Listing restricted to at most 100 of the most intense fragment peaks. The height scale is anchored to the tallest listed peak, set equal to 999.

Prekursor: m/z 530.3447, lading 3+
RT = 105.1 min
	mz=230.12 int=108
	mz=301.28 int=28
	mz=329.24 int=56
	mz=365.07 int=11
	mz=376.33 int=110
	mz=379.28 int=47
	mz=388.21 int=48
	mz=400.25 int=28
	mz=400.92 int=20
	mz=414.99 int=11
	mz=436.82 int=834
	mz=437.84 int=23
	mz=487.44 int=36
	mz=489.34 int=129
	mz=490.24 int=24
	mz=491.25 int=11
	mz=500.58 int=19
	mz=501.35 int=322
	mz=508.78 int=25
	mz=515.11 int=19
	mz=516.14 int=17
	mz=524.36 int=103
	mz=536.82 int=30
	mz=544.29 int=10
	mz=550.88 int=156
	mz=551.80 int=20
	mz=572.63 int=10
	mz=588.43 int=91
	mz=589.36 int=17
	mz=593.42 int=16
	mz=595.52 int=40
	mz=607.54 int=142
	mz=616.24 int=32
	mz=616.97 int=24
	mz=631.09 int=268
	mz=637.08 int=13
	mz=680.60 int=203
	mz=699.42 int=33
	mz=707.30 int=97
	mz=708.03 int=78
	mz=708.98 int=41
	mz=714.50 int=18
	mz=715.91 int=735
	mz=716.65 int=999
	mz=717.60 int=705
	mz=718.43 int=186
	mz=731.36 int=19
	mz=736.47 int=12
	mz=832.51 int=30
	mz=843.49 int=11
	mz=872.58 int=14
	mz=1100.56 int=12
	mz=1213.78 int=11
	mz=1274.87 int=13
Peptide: (+229.16)-VAK(+229.16)DEVIK(+229.16) (confidence 99%)
Formula: C64[13C]12H132N13[15N]3O19
Monoisotopic mass: 1588.0168 Da
Intensity explained: 41%
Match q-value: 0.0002
From protein: 3-alpha-hydroxysteroid dehydrogenase (Akr1c9, P23457)
Protein's organism: Rattus norvegicus
Ion assignments:
376.33: y1
489.34: y2
588.43: y3
832.51: y5
595.52: y6^2
631.09: y7^2
329.24: b1
400.25: b2
379.28: b3^2
872.58: b4
436.82: b4^2
501.35: b5^2
550.88: b6^2
1213.78: b7
607.54: b7^2
699.42: y4-H2O
301.28: a1
524.36: precursor-H2O^3
490.24: y2 isotope
589.36: y3 isotope

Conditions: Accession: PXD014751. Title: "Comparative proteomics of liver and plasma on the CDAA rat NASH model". Sampled organism(s): Rattus norvegicus. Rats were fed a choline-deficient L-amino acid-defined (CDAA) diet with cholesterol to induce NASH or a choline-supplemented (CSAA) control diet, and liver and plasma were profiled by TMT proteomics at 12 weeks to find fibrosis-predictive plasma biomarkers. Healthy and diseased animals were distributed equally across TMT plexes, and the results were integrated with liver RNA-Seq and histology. Experimental condition: strain: Han Wistar (RjHan:WI); time: 12 weeks on diet; diet: CDAA and CSAA animals mixed in one TMT plex. Peptides were generated by digestion with trypsin. The instrument was Orbitrap Fusion Lumos, and the fragmentation method was CID. Low-resolution MS/MS; allow 0.5 m/z on fragment masses.